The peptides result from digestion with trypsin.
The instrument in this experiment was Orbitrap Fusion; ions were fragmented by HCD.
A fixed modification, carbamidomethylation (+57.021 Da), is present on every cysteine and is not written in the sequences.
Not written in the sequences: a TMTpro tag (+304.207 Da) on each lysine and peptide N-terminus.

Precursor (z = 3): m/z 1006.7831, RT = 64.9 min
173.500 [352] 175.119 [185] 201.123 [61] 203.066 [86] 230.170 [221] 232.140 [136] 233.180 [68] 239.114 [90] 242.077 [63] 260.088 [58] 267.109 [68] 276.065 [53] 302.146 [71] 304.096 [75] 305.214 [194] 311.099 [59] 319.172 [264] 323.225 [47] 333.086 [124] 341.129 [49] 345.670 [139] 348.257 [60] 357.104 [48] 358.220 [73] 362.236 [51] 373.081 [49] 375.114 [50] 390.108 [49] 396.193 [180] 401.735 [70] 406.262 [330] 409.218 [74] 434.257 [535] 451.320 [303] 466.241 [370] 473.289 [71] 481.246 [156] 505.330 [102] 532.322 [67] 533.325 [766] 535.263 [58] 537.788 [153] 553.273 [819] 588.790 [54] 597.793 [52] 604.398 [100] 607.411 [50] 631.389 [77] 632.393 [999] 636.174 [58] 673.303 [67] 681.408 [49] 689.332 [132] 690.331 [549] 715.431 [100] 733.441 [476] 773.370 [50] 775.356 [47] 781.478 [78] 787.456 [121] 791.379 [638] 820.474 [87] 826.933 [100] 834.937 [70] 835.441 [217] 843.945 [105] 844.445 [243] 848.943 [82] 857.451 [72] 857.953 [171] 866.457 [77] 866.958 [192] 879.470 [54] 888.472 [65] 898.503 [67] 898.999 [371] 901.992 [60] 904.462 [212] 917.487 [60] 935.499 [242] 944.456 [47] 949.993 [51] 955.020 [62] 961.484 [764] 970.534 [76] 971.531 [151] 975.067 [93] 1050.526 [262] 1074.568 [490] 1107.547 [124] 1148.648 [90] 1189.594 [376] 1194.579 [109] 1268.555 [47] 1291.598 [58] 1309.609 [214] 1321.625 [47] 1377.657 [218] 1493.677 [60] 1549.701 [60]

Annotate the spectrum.
175.119  y1
201.123  internal VT
203.066  internal SD
232.140  y2
239.114  internal TH
242.077  internal DGS-H2O
260.088  internal DGS
276.065  internal DC
302.146  y3-NH3
304.096  internal DGM
305.214  cleaved tag
319.172  y3
333.086  internal DCG
345.670  y6^2
375.114  internal SDDG
390.108  internal CGDG
396.193  y7^2
406.262  a1
409.218  internal GLTH
434.257  b1
466.241  y4
481.246  y9^2
505.330  a2
533.325  b2
535.263  y5-H2O
537.788  y10^2
553.273  y5
604.398  a3
632.393  b3
673.303  y6-NH3
689.332  y13^2
690.331  y6
715.431  b4-H2O
733.441  b4
773.370  y7-H2O
775.356  y15^2
791.379  y7
820.474  b5
904.462  y8
917.487  b6-H2O
935.499  b6
944.456  y9-NH3
961.484  y9
1050.526  b7
1074.568  y10
1107.547  b8
1189.594  y11
1194.579  b9
1291.598  b10-H2O
1309.609  b10
1377.657  y13
1549.701  y15

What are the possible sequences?
EVVTSDDGSDCGDGMDLGLTHSFSGR
Confidence: very strong

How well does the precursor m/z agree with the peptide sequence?
A theoretical m/z of 1006.7841 puts the error at -0.9 ppm.